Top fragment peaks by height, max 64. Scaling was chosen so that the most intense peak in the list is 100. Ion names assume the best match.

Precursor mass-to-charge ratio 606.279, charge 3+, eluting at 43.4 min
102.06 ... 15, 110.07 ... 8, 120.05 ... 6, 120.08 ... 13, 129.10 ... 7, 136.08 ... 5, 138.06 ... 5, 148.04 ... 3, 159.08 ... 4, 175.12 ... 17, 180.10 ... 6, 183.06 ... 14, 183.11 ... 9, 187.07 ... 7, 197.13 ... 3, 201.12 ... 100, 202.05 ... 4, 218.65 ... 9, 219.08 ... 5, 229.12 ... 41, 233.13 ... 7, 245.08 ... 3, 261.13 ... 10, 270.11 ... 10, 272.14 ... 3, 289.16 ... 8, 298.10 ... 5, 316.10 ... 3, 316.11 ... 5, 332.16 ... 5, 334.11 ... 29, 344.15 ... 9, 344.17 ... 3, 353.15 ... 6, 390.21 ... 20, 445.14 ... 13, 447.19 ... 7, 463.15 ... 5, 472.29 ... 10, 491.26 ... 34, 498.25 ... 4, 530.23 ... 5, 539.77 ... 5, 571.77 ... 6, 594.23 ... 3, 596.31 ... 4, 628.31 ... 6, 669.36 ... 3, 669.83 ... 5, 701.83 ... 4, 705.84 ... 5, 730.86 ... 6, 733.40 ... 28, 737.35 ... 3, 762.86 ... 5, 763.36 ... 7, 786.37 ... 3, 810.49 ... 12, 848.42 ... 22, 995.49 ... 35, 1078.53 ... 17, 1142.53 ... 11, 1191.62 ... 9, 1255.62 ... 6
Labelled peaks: 175.12 y1+, 289.16 y2+, 390.21 y3+, 491.26 y4+, 733.40 y5+, 848.42 y6+, 995.49 y7+, 498.25 y7++, 1142.53 y8+, 571.77 y8++, 1255.62 y9+, 628.31 y9++, 701.83 y10++, 737.35 y11++, 229.12 b2+, 344.15 b3+, 272.14 y2-NH3+, 1078.53 y8-CH4SO+, 539.77 y8-CH4SO++, 1191.62 y9-CH4SO+, 596.31 y9-CH4SO++, 669.83 y10-CH4SO++, 201.12 a2+, 159.08 internal DA-CO, 187.07 internal DA, 219.08 internal AM[+15.9949], 233.13 internal M[+15.9949]L-CO, 245.08 internal ED, 261.13 internal M[+15.9949]L, 298.10 internal EDA-H2O, 316.11 internal EDA, 332.16 internal AM[+15.9949]L, 334.11 internal DAM[+15.9949], 447.19 internal DAM[+15.9949]L, 463.15 internal EDAM[+15.9949], 102.06 E immonium, 120.08 F immonium
Ranking: {"VEDAM[+15.9949]LM[+15.9949]FDK[+114.0429]TTNR": "confident"}
Mods: oxidation on M5, oxidation on M7 and a diglycine remnant of ubiquitin on K10
Chemical formula: C74H121N21O28S2
Theoretical neutral mass: 1815.8131 Da
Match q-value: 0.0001
From protein: RNA-binding protein Musashi homolog 2 (MSI2, Q96DH6)
Observed mass: 1815.815 Da

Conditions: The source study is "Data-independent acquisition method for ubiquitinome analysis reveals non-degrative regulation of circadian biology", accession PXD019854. Sample origin: Homo sapiens. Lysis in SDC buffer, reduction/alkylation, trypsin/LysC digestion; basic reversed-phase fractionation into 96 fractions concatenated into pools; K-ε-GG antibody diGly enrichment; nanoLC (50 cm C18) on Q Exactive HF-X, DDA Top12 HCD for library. Conditions of this sample: strain: U2OS; material: cells; treatment: MG132 (proteasome inhibitor); dose: 10 µM; time: 4 h; medium: DMEM with 10% fetal bovine serum; extract: diGly (K-ε-GG) antibody enrichment; fraction: pool P1. Enzyme: trypsin. Fragmentation was carried out by HCD.